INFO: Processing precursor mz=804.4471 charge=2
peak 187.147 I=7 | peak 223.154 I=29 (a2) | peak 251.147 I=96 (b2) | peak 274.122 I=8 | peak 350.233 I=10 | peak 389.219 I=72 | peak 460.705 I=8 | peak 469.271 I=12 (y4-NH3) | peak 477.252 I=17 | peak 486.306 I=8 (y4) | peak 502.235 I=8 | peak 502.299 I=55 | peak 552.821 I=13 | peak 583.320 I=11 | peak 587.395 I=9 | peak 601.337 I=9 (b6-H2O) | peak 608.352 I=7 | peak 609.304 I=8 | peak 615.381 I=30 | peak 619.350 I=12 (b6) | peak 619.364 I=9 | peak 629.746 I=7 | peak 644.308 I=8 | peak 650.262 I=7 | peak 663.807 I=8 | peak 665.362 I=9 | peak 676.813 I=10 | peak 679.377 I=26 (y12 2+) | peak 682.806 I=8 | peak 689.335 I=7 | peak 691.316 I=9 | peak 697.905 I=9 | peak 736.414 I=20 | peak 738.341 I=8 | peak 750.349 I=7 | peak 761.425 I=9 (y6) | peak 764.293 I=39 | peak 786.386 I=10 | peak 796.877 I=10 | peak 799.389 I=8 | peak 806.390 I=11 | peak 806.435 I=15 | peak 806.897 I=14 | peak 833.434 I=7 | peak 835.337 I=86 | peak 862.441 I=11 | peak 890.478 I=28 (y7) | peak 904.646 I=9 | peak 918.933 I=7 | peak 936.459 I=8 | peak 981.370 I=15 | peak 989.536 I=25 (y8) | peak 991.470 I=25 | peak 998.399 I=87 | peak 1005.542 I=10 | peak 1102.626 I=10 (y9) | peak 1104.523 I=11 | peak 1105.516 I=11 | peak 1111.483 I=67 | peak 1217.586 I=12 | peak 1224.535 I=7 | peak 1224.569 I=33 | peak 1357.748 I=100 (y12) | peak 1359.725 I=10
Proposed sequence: HLPASIVEFQPTLR, probability 90%
Explained intensity: 29%
Source protein: Conserved oligomeric Golgi complex subunit 1 (COG1, Q8WTW3)
Location: 323-336
Taxon: Homo sapiens
Stretches of unproven order: H1-L2, P3-S5, F9-Q10, P11-R14

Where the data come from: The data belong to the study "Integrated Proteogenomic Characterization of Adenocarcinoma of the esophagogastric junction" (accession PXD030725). The biological source of the sample is Homo sapiens. The sample: material: esophagogastric junction tissue. Protein cleavage by trypsin. Analysis was carried out on autoflex.